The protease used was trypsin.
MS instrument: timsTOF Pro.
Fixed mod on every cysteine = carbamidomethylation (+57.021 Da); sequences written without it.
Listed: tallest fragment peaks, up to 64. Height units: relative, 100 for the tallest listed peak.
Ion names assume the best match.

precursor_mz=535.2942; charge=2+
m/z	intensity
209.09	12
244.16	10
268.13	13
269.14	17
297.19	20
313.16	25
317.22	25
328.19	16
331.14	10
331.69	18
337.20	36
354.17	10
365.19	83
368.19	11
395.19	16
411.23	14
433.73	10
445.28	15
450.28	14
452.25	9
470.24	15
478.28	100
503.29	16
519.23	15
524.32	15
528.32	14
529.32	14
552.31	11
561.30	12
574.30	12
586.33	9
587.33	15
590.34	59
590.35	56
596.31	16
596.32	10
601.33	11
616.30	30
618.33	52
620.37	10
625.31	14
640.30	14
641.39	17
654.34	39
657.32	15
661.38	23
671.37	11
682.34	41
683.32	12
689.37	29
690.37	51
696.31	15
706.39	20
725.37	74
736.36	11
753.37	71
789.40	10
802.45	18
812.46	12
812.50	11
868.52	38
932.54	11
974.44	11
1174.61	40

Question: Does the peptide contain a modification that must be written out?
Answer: Yes, modified as follows: oxidation on M6.

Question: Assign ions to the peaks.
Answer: y3 +IGK at 317.22; y5 +GA at 445.28; y10 at 932.54; b4 at 365.19; b5 +I at 478.28; b6 +M(ox) at 625.31; b6(2+) at 313.16; b7 +G at 682.34; b8 +A at 753.37; b9(2+) +I at 433.73; y7-CH4SO at 641.39; y10-CH4SO at 868.52; b7-CH4SO at 618.33; b9-CH4SO at 802.45; a4 at 337.20; a5 at 450.28; a8 at 725.37; precursor-CH4SO(2+) at 503.29

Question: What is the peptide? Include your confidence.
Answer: HGGIIM(ox)GAIGK 99%

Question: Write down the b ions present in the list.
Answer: b4, b5, b6, b7, b8 and b9.

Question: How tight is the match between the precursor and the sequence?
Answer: Theoretical m/z = 535.2948, thus error = -1.1 ppm.

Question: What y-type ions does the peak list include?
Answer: y3, y5 and y10.

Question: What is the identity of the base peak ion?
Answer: m/z: 478.28 | Ion: b5 | Description: the first 5 residues (HGGII), charge 1+